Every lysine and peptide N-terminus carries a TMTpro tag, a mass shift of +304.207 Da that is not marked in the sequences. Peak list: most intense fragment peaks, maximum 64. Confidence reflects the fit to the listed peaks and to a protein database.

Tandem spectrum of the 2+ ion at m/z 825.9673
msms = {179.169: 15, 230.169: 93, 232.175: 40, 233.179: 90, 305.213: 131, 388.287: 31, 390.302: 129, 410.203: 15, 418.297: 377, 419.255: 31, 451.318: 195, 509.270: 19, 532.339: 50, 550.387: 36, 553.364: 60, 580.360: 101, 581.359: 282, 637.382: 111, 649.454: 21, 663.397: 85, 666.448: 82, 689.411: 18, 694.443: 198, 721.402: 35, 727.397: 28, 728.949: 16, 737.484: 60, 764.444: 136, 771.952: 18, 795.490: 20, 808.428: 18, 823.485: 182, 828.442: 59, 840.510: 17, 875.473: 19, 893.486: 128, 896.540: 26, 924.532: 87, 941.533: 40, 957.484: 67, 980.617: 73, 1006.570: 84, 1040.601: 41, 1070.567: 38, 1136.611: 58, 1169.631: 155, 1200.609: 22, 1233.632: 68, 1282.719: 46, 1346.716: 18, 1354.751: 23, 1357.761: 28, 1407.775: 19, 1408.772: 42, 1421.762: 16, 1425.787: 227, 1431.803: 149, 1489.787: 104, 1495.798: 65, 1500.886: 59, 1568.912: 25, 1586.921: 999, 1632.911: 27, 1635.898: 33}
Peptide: IYQ(deam)LTEM(ox)K 45%; else YIQ(deam)LTEM(ox)K 30%
Two adjacent residues could be the other way round.
Observed mass: 1649.920 Da
Fragment ions, assuming the first: 418.297 b1, 581.359 b2, 451.318 y1, 823.485 b4, 1169.631 y7-CH4SO, 764.444 y4-CH4SO, 305.213 tag ion, 390.302 a1, 924.532 b5, 663.397 y3-CH4SO, 1006.570 y6-CH4SO, 1233.632 y7, 553.364 a2, 828.442 y4, 1136.611 b7-CH4SO, 941.533 y5, 1070.567 y6, 727.397 y3, 896.540 a5, 1200.609 b7, 795.490 a4

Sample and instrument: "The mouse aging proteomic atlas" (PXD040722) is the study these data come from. In terms of species, the sample is from Mus musculus. Sample details: strain: C57BL/6J; genotype: wild type; mixed in run: ages 6, 15, 24 and 30 months. Digestion was done with trypsin. The measurements were made on Orbitrap Fusion Lumos.